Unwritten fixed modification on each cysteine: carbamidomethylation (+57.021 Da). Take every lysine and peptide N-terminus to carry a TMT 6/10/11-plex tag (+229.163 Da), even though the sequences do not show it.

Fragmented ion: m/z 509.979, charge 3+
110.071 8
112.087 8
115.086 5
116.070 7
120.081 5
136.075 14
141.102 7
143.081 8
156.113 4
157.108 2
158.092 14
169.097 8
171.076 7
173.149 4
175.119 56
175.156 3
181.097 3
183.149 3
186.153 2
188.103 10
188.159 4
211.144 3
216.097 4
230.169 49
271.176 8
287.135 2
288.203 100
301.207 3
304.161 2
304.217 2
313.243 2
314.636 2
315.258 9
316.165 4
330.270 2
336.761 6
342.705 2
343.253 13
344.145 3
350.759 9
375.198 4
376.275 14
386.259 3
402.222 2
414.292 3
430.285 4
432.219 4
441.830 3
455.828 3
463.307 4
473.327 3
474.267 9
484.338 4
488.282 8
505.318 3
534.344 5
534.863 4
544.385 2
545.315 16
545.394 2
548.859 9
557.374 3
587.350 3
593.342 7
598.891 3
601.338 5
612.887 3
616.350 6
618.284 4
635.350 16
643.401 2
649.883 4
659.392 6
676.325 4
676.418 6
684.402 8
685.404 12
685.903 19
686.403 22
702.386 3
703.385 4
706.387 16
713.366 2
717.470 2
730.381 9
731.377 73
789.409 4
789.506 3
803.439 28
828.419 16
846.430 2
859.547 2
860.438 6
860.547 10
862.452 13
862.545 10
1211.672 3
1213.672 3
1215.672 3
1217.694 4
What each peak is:
- 112.087: imm(R-NH3)
- 157.108: y1-H2O
- 158.092: y1-NH3
- 175.119: y1
- 230.169: tag ion
- 287.135: y2-NH3
- 304.161: y2
- 315.258: a1
- 343.253: b1
- 350.759: b2²⁺
- 432.219: y3
- 455.828: b4²⁺
- 484.338: b5²⁺
- 548.859: b6²⁺
- 593.342: y8²⁺
- 612.887: b7²⁺
- 618.284: y5
- 828.419: y7
Putative IDs:
1) LKPLGEQER | 99%
Elemental formula: C62[13C]8H120N16[15N]2O19 | Calculated monoisotopic mass: 1526.9186 Da | Cleavages seen: 7 of 8 | Organism: Mus musculus | Residues whose order the peaks leave open: P3-L4

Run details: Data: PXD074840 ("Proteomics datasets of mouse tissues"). The specimen is from Mus musculus. Tissue lysis in RIPA, acetone precipitation, trypsin digestion, TMT11plex labelling, ZIC-HILIC glycopeptide enrichment; Vanquish Neo nanoLC, Orbitrap Exploris 240, DDA stepped HCD. Sample details: strain: C57BL/6N; sex: male and female mixed in TMT set. The proteins were cleaved with trypsin. Acquired on Orbitrap Exploris 240 with HCD.